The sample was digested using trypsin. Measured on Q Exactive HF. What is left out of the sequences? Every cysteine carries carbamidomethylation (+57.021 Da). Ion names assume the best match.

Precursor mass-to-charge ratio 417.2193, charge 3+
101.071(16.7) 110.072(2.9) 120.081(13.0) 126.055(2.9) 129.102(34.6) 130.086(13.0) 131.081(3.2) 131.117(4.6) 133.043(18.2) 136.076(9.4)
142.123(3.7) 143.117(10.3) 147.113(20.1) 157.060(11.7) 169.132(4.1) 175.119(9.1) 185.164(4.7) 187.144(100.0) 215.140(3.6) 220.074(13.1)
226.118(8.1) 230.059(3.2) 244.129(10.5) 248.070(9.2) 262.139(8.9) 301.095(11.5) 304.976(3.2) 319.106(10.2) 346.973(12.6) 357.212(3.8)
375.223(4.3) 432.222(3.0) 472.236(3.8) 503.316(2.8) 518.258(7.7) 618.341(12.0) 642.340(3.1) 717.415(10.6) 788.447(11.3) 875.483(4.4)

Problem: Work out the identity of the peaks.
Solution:
mz,ion
147.113,y1 +K
262.139,y2 +D
375.223,y3 +L
503.316,y4 +K
618.341,y5 +D
717.415,y6 +V
788.447,y7 +A
875.483,y8 +S
518.258,y9++ +C
215.140,b2 +TI
129.102,y1-H2O
130.086,y1-NH3
244.129,y2-H2O
357.212,y3-H2O
187.144,a2
220.074,CS-CO internal
230.059,CS-H2O internal
248.070,CS internal
301.095,CSA-H2O internal
319.106,CSA internal
472.236,DKLD internal
133.043,C(cam) immonium

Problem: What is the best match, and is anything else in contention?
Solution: TICSAVDKLDK
Assignment confidence: near certain

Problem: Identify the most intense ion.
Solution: Identity of m/z 187.144: a2 - the first 2 residues (TI), charge 1+, minus CO.